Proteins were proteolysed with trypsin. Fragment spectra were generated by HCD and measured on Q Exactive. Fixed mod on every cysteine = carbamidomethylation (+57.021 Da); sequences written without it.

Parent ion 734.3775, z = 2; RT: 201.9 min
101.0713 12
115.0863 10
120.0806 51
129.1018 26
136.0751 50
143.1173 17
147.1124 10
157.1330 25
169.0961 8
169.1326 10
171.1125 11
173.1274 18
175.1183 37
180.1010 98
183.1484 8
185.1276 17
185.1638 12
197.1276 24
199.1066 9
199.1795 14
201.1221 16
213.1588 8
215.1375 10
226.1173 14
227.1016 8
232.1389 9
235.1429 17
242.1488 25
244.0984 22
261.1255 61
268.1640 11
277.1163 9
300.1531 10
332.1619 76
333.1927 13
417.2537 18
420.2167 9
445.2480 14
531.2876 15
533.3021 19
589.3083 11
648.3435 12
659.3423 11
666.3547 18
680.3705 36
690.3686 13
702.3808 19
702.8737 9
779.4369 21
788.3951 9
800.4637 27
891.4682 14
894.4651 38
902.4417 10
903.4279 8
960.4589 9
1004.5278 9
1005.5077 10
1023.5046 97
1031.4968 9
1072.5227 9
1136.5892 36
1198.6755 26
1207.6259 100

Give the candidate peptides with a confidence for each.
LM[Oxidation]AIEDVFSITGR - very high, 99%

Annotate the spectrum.
| m/z | ion |
|---|---|
| 175.1183 | y1 |
| 232.1389 | y2 |
| 533.3021 | y5 |
| 680.3705 | y6 |
| 779.4369 | y7 |
| 894.4651 | y8 |
| 1023.5046 | y9 |
| 1136.5892 | y10 |
| 1207.6259 | y11 |
| 261.1255 | b2 |
| 332.1619 | b3 |
| 445.2480 | b4 |
| 197.1276 | b2-CH4SO |
| 268.1640 | b3-CH4SO |
| 417.2537 | a4 |
| 702.3808 | p-CH4SO^2+ |
| 157.1330 | AI-CO internal |
| 173.1274 | SI-CO internal |
| 185.1276 | AI internal |
| 201.1221 | SI internal |
| 215.1375 | IT internal |
| 120.0806 | immonium F |

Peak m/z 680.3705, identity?
Identity of m/z 680.3705: y6 - the last 6 residues (FSITGR), charge 1+.

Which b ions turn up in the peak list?
b2, b3 and b4.

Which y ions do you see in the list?
y1, y2, y5, y6, y7, y8, y9, y10 and y11.